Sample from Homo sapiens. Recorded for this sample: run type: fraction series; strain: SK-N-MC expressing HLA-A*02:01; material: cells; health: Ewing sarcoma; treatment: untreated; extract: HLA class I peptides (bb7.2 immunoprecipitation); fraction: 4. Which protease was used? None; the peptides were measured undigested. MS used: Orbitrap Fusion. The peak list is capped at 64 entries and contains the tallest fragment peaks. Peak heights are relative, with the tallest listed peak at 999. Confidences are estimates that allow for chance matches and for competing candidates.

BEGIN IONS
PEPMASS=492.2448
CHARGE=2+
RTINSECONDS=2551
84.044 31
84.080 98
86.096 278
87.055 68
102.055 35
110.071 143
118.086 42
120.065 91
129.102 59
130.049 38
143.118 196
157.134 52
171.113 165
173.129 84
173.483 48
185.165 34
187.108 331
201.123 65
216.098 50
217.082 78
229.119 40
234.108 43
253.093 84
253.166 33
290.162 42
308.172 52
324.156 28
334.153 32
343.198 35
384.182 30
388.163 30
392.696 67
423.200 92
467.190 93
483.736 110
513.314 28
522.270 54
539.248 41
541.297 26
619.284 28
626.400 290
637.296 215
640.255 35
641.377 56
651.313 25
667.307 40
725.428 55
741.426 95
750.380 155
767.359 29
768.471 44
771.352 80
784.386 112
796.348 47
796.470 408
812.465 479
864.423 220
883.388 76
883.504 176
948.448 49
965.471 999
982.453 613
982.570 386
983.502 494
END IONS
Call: GLHDVDLNT (confidence 99%)
Formula: C41H66N12O16 | Calculated monoisotopic mass: 982.4720 Da | Explained intensity: 28% | Bond coverage: 7 of 8 | Organism: Homo sapiens | Measured neutral mass: 982.475 Da
Fragment ions: immonium L/I 86.10, immonium N 87.06, y1-H2O+ 102.06, immonium H 110.07, y1+ 120.07, a2+ 143.12, b2+ 171.11, y2-H2O+ 216.10, y2-NH3+ 217.08, y2+ 234.11, b3-H2O+ 290.16, b3+ 308.17, b4+ 423.20, int HDVD 467.19, parent-NH3++ 483.74, b5+ 522.27, b6-H2O+ 619.28, b6+ 637.30, b7+ 750.38, y7-NH3+ 796.35, b8+ 864.42